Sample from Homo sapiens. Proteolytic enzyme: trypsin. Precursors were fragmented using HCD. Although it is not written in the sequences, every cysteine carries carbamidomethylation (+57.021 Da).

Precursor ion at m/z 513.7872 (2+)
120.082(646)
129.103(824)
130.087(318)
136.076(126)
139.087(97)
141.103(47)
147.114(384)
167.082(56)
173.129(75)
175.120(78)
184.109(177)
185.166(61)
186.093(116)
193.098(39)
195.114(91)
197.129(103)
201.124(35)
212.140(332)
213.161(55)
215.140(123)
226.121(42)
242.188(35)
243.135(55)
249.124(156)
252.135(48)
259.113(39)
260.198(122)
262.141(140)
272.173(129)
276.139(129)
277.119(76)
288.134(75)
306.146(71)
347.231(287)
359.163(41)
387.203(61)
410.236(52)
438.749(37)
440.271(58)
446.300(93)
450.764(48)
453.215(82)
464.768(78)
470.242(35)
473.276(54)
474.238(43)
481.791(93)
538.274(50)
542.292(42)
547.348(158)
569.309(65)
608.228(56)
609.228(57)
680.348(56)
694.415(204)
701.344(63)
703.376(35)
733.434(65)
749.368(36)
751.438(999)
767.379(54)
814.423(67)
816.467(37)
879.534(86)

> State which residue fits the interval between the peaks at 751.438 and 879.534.
The gap comes to 128.096. The residue that fits is lysine (K), residue mass 128.095.

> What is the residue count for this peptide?
Its length is 9 residues.

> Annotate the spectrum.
{"147.11": "y(1) +K", "260.20": "y(2) +L", "347.23": "y(3) +S", "446.30": "y(4) +V", "547.35": "y(5) +T", "694.42": "y(6) +F", "751.44": "y(7) +G", "879.53": "y(8) +K", "440.27": "y(8)++", "276.14": "b(2) +M[+15.9949]K", "680.35": "b(6)", "767.38": "b(7) +S", "129.10": "y(1)-H2O", "130.09": "y(1)-NH3", "242.19": "y(2)-H2O", "215.14": "y(4)-NH3++", "733.43": "y(7)-H2O", "212.14": "b(2)-CH4SO", "259.11": "b(2)-NH3", "703.38": "b(7)-CH4SO", "749.37": "b(7)-H2O", "816.47": "b(8)-CH4SO", "481.79": "precursor-CH4SO++", "173.13": "internal-TV-CO", "201.12": "internal-TV", "249.12": "internal-FT", "288.13": "internal-GFT-H2O", "306.15": "internal-GFT", "120.08": "immonium F"}

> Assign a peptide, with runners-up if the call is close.
M[+15.9949]KGFTVSLK
Confidence in the match: 0.99